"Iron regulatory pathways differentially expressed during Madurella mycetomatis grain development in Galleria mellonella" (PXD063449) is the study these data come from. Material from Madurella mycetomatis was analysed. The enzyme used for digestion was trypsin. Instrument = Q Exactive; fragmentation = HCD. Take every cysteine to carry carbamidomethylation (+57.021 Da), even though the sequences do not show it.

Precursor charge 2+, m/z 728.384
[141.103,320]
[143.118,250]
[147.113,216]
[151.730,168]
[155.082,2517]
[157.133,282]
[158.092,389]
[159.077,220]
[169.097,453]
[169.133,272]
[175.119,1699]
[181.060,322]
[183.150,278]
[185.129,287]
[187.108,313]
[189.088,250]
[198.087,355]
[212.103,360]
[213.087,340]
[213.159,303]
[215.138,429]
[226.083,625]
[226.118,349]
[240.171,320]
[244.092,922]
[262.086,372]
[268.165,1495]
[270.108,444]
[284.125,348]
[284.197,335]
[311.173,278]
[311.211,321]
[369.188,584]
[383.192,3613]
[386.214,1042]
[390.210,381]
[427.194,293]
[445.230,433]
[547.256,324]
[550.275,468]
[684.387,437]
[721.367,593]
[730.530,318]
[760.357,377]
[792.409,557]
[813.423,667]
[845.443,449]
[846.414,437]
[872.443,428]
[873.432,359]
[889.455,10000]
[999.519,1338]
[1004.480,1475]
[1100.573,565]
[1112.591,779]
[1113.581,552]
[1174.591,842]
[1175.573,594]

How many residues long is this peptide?
Peptide length = 14 residues.

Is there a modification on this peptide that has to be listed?
No modification to report.

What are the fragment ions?
mz,ion
175.12,y(1) +R
721.37,y(6)
792.41,y(7) +A
889.46,y(8) +P
445.23,y(8)^2+
1004.48,y(9) +D
1174.59,y(11) +GL
185.13,b(2) +IA
158.09,y(1)-NH3
550.28,y(10)-H2O^2+
157.13,a(2)
226.12,internal APG
268.17,internal PGL
284.13,internal DPA
383.19,internal PGLD

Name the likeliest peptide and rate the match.
IAPGLDPATCSVVR
Reliability: 99%
Other contenders: none close

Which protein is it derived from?
Meiotically up-regulated gene 70 protein (MMYC01_205395, A0A175W073), residues 305 to 318.